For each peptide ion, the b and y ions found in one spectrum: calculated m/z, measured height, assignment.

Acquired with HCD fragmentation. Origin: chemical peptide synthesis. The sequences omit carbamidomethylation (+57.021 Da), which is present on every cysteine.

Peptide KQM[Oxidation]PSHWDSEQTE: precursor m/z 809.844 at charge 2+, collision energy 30
1370.5793 / 7 = b(11)
1362.5266 / 4 = y(11)
1242.5208 / 17 = b(10)
1215.4912 / 16 = y(10)
1113.4781 / 7 = b(9)
1031.4065 / 10 = y(8)
1026.4462 / 22 = b(8)
911.4193 / 16 = b(7)
894.3476 / 7 = y(7)
736.3171 / 57 = b(12)++
725.3399 / 27 = b(6)
708.2682 / 3 = y(6)
685.7933 / 100 = b(11)++
621.7640 / 33 = b(10)++
593.2413 / 6 = y(5)
588.2810 / 7 = b(5)
557.2427 / 13 = b(9)++
513.7267 / 14 = b(8)++
506.2093 / 2 = y(4)
456.2133 / 3 = b(7)++
404.1962 / 22 = b(3)
377.1667 / 17 = y(3)
257.1608 / 8 = b(2)
249.1081 / 37 = y(2)
148.0604 / 15 = y(1)

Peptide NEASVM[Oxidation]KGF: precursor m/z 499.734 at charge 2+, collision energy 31
884.4182 / 3 = y(8)
833.3822 / 4 = b(8)
755.3756 / 67 = y(7)
684.3385 / 58 = y(6)
597.3065 / 23 = y(5)
498.2381 / 65 = y(4)
402.1619 / 4 = b(4)
351.2027 / 70 = y(3)
342.6729 / 4 = y(6)++
315.1299 / 34 = b(3)
299.1569 / 4 = y(5)++
244.0928 / 100 = b(2)
223.1077 / 10 = y(2)
166.0863 / 22 = y(1)

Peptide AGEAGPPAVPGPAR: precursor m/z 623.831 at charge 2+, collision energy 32
1118.5953 / 1 = y(12)
989.5527 / 12 = y(11)
918.5156 / 46 = y(10)
861.4941 / 54 = y(9)
764.4413 / 42 = y(8)
750.3781 / 6 = b(9)
667.3886 / 7 = y(7)
651.3097 / 4 = b(8)
596.3515 / 10 = y(6)
580.2725 / 1 = b(7)
497.2831 / 83 = y(5)
495.2800 / 1 = y(11)++
483.2198 / 3 = b(6)
459.7614 / 2 = y(10)++
431.2507 / 100 = y(9)++
400.2303 / 3 = y(4)
386.1670 / 5 = b(5)
382.7243 / 9 = y(8)++
343.2088 / 1 = y(3)
329.1456 / 5 = b(4)
258.1085 / 30 = b(3)
246.1561 / 1 = y(2)
175.1190 / 2 = y(1)
129.0659 / 9 = b(2)

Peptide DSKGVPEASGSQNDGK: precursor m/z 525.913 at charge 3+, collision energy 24
871.4156 / 14 = b(9)
863.3854 / 21 = y(9)
792.3483 / 75 = y(8)
784.3835 / 48 = b(8)
713.3464 / 85 = b(7)
705.3162 / 100 = y(7)
648.2947 / 35 = y(6)
561.2627 / 14 = y(5)
545.2440 / 33 = y(11)++
508.2382 / 15 = b(11)++
487.2511 / 78 = b(5)
436.2114 / 23 = b(9)++
433.2041 / 25 = y(4)
432.1963 / 29 = y(9)++
396.6778 / 60 = y(8)++
392.6954 / 53 = b(8)++
388.1827 / 16 = b(4)
357.1768 / 24 = b(7)++
353.1617 / 10 = y(7)++
324.6510 / 17 = y(6)++
292.6556 / 19 = b(6)++
204.1343 / 14 = y(2)

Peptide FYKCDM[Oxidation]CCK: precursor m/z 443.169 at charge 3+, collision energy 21
889.2671 / 6 = y(6)
729.2365 / 1 = y(5)
714.2916 / 1 = b(5)
614.2095 / 3 = y(4)
590.7163 / 100 = y(8)++
509.1847 / 74 = y(7)++
467.1741 / 5 = y(3)
445.1372 / 2 = y(6)++
431.1671 / 2 = b(6)++
365.1219 / 1 = y(5)++
357.6494 / 3 = b(5)++
311.1390 / 4 = b(2)
307.6084 / 1 = y(4)++
307.1435 / 1 = y(2)
147.1128 / 1 = y(1)

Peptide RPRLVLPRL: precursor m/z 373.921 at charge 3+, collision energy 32
832.5516 / 1 = b(7)
735.4988 / 2 = b(6)
710.4923 / 19 = y(6)
622.4147 / 3 = b(5)
597.4083 / 41 = y(5)
498.3398 / 45 = y(4)
482.3268 / 81 = y(8)++
433.8004 / 4 = y(7)++
416.7794 / 14 = b(7)++
410.2623 / 1 = b(3)
385.2558 / 100 = y(3)
368.2531 / 89 = b(6)++
311.7110 / 22 = b(5)++
288.2030 / 3 = y(2)
262.1768 / 7 = b(4)++
254.1611 / 26 = b(2)
249.6736 / 2 = y(4)++
205.6348 / 36 = b(3)++
193.1315 / 5 = y(3)++
132.1019 / 9 = y(1)

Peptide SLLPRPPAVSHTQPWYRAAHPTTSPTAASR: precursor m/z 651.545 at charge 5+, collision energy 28
1667.9016 / 5 = b(15)
1133.6033 / 16 = b(20)++
1065.0737 / 21 = b(19)++
1050.0245 / 11 = y(19)++
1018.6044 / 13 = b(10)
999.5007 / 13 = y(18)++
988.5058 / 20 = y(10)
935.4714 / 50 = y(17)++
931.5724 / 10 = b(9)
896.4528 / 15 = y(25)+++
891.4531 / 24 = y(9)
832.5040 / 13 = b(8)
790.4053 / 74 = y(8)
775.0491 / 12 = y(21)+++
756.0712 / 45 = b(20)+++
746.0384 / 13 = y(20)+++
741.4148 / 5 = b(14)++
712.3737 / 11 = y(14)++
710.3849 / 13 = b(19)+++
700.3521 / 6 = y(19)+++
692.8884 / 11 = b(13)++
689.3577 / 50 = y(7)
686.7059 / 5 = b(18)+++
623.9833 / 9 = y(17)+++
602.3256 / 100 = y(6)
578.3353 / 9 = b(11)++
505.2729 / 37 = y(5)
494.7565 / 60 = y(10)++
404.2252 / 23 = y(4)
345.1825 / 10 = y(7)++
333.1881 / 11 = y(3)
314.2074 / 15 = b(3)
301.6665 / 46 = y(6)++
201.1234 / 93 = b(2)
175.1190 / 11 = y(1)

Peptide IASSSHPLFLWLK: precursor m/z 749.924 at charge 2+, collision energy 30
1352.7361 / 17 = b(12)
1314.7205 / 14 = y(11)
1239.6521 / 33 = b(11)
1227.6885 / 5 = y(10)
1140.6564 / 6 = y(9)
1053.5728 / 61 = b(10)
940.4887 / 31 = b(9)
916.5655 / 100 = y(7)
793.4203 / 4 = b(8)
706.4286 / 10 = y(5)
693.3824 / 44 = y(12)++
657.8639 / 49 = y(11)++
620.3297 / 4 = b(11)++
614.3478 / 6 = y(10)++
583.2834 / 29 = b(6)
570.8318 / 4 = y(9)++
559.3602 / 12 = y(4)
527.3159 / 18 = y(8)++
446.2762 / 25 = y(3)
260.1969 / 35 = y(2)
185.1284 / 22 = b(2)
147.1128 / 45 = y(1)

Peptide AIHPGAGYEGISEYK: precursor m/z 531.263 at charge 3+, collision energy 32
1270.5950 / 1 = y(12)
1173.5422 / 1 = y(11)
1066.5316 / 1 = b(11)
1045.4836 / 1 = y(9)
988.4622 / 1 = y(8)
953.4476 / 26 = b(10)
896.4261 / 8 = b(9)
825.3989 / 27 = y(7)
767.3835 / 53 = b(8)
704.3306 / 1 = y(13)++
696.3563 / 100 = y(6)
639.3348 / 15 = y(5)
635.8011 / 2 = y(12)++
604.3202 / 78 = b(7)
547.2987 / 12 = b(6)
526.2507 / 90 = y(4)
523.2455 / 1 = y(9)++
494.7347 / 1 = y(8)++
477.2274 / 1 = b(10)++
476.2616 / 4 = b(5)
448.7167 / 2 = b(9)++
439.2187 / 10 = y(3)
384.1954 / 4 = b(8)++
348.6818 / 1 = y(6)++
322.1874 / 44 = b(3)
320.1711 / 3 = y(5)++
310.1761 / 54 = y(2)
302.6637 / 2 = b(7)++
274.1530 / 1 = b(6)++
263.6290 / 2 = y(4)++
185.1284 / 1 = b(2)
147.1128 / 12 = y(1)

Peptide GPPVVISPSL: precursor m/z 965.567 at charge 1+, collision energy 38
908.5452 / 1 = y(9)
650.3872 / 6 = b(7)
563.3552 / 15 = b(6)
450.2711 / 76 = b(5)
403.2187 / 15 = y(4)
351.2027 / 92 = b(4)
316.1867 / 36 = y(3)
252.1343 / 100 = b(3)
219.1339 / 11 = y(2)
155.0815 / 71 = b(2)
132.1019 / 1 = y(1)

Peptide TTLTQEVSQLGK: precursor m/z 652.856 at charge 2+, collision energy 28
1102.6102 / 43 = y(10)
989.5262 / 100 = y(9)
888.4785 / 63 = y(8)
760.4199 / 55 = y(7)
631.3774 / 42 = y(6)
551.8088 / 17 = y(10)++
532.3090 / 42 = y(5)
495.2667 / 14 = y(9)++
444.7429 / 12 = y(8)++
417.2344 / 18 = b(4)
317.2183 / 23 = y(3)
204.1343 / 42 = y(2)
203.1026 / 38 = b(2)
147.1128 / 38 = y(1)

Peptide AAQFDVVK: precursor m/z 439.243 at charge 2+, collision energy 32
806.4407 / 22 = y(7)
735.4036 / 63 = y(6)
607.3450 / 100 = y(5)
460.2766 / 35 = y(4)
368.2054 / 2 = y(6)++
345.2496 / 30 = y(3)
271.1401 / 11 = b(3)
246.1812 / 57 = y(2)
147.1128 / 47 = y(1)
143.0815 / 63 = b(2)

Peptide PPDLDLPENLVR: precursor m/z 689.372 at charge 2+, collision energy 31
1280.6844 / 25 = y(11)
1183.6317 / 22 = y(10)
1068.6047 / 19 = y(9)
991.4731 / 6 = b(9)
955.5208 / 33 = y(8)
877.4302 / 9 = b(8)
840.4938 / 47 = y(7)
748.3876 / 14 = b(7)
727.4097 / 100 = y(6)
651.3348 / 22 = b(6)
640.8459 / 59 = y(11)++
630.3569 / 5 = y(5)
538.2507 / 48 = b(5)
501.3144 / 14 = y(4)
423.2238 / 13 = b(4)
364.2085 / 3 = y(6)++
310.1397 / 21 = b(3)
274.1874 / 4 = y(2)
195.1128 / 8 = b(2)
175.1190 / 39 = y(1)

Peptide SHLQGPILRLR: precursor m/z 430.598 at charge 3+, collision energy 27
824.5465 / 1 = y(7)
767.5250 / 1 = y(6)
733.3992 / 1 = b(7)
670.4722 / 1 = y(5)
620.3151 / 1 = b(6)
601.8777 / 1 = y(10)++
558.3378 / 1 = b(10)++
557.3882 / 1 = y(4)
533.3482 / 100 = y(9)++
523.2623 / 2 = b(5)
501.7958 / 1 = b(9)++
476.8062 / 36 = y(8)++
466.2408 / 1 = b(4)
444.3041 / 1 = y(3)
412.7769 / 13 = y(7)++
384.2661 / 2 = y(6)++
338.1823 / 8 = b(3)
335.7398 / 1 = y(5)++
310.6612 / 1 = b(6)++
288.2030 / 1 = y(2)
279.1977 / 1 = y(4)++
262.1348 / 1 = b(5)++
225.0982 / 37 = b(2)
222.6557 / 1 = y(3)++
175.1190 / 3 = y(1)